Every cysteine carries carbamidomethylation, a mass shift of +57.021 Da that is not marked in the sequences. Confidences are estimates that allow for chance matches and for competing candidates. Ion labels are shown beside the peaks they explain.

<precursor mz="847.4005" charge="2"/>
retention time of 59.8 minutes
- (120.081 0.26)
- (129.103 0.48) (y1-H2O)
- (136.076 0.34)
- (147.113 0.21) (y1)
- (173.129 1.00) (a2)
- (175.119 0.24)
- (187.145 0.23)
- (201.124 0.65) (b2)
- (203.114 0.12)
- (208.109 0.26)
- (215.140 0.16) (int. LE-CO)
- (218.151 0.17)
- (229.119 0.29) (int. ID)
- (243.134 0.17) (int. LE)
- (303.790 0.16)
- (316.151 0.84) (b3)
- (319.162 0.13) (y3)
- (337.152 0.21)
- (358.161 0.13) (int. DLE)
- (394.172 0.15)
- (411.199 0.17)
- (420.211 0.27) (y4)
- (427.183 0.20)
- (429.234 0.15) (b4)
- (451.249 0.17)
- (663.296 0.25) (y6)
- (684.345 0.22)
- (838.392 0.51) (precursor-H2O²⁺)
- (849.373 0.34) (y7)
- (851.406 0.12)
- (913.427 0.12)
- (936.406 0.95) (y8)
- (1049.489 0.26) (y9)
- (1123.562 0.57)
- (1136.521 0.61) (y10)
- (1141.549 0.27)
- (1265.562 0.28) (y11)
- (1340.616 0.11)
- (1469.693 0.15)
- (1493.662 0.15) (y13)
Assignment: SIDLESISWNETGDK (99%)
Modifications: none | Mass error: +1.3 ppm | Share of listed intensity explained: 65% | Cleavages seen: 11 of 14 | From protein: Lethal(2) giant larvae protein homolog 1-like isoform X1 (LOC116296285, A0A6P8I5D4) | Position in protein: 229-243 | Precursor neutral mass: 1692.786 Da | Peptide ends: one end was not made by the enzyme | Order taken from the database: S1-I2, N10-E11, G13-D14

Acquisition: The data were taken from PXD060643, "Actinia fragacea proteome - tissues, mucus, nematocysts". This one is from Actinia fragacea. Sample details: extract: SDT buffer protein extract, trypsin digest. Protein digestion was performed with trypsin. MS instrument: Q Exactive HF | fragmentation: HCD.